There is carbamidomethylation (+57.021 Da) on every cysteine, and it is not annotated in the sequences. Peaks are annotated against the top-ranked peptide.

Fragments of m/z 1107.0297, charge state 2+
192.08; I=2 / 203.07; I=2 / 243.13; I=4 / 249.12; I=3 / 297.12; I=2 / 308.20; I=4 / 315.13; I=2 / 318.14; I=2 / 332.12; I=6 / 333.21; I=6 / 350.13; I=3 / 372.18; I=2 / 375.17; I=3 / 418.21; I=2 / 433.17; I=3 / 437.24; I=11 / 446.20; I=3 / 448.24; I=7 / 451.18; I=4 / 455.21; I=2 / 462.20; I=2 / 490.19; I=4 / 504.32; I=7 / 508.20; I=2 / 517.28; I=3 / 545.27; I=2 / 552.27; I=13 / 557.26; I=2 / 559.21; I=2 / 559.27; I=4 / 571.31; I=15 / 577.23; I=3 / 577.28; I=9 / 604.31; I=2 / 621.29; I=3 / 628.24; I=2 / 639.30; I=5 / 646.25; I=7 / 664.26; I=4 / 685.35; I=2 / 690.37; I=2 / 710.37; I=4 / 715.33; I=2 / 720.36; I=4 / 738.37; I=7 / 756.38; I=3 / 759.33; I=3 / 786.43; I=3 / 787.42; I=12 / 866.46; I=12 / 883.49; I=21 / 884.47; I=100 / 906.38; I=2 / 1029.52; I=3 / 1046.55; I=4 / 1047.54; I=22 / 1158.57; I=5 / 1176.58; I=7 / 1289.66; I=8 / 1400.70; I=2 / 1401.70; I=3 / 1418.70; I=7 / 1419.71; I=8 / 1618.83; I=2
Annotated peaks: 884.47 is y_8; 1047.54 is y_9; 552.27 is int. PPIEN[+0.9840]; 866.46 is y_8-H2O; 787.42 is y_7; 437.24 is int. PPIE; 577.28 is y_5; 1289.66 is y_11; 1419.71 is y_12 iso1; 1418.70 is y_12; 448.24 is y_4; 1176.58 is y_10; 332.12 is b_3-H2O; 333.21 is y_3; 639.30 is int. PPIEN[+0.9840]S; 1158.57 is y_10-H2O; 451.18 is b_4; 664.26 is b_7-H2O; 490.19 is b_5-H2O; 308.20 is int. PPI; 559.27 is y_5-H2O; 243.13 is int. IE; 577.23 is b_6-H2O; 433.17 is b_4-H2O; 1401.70 is y_12-H2O iso1; 249.12 is int. FT; 1029.52 is y_9-H2O; 350.13 is b_3; 508.20 is b_5; 1400.70 is y_12-H2O; 455.21 is int. PIEN[+0.9840]; 203.07 is b_2; 1618.83 is y_14; 690.37 is y_6; 372.18 is int. ELE; 906.38 is b_9-H2O
Suggested sequence: DSFTGSSIELEYPPIEN[+0.9840]SVK [99%]
Modified residues: deamidation on N17
Precursor mass error: +1.1 ppm
Cleavages seen: 15 of 19
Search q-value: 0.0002
Protein's organism: Flavobacterium johnsoniae
Precursor neutral mass: 2212.045 Da

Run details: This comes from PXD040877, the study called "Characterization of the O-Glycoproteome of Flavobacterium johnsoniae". Source species: Flavobacterium johnsoniae UW101. Recorded for this sample: strain: UW101; extract: SDS-PAGE gel bands, trypsin digest. The enzyme used for digestion was trypsin. The mass spectrometer used for acquisition was Orbitrap Fusion Lumos.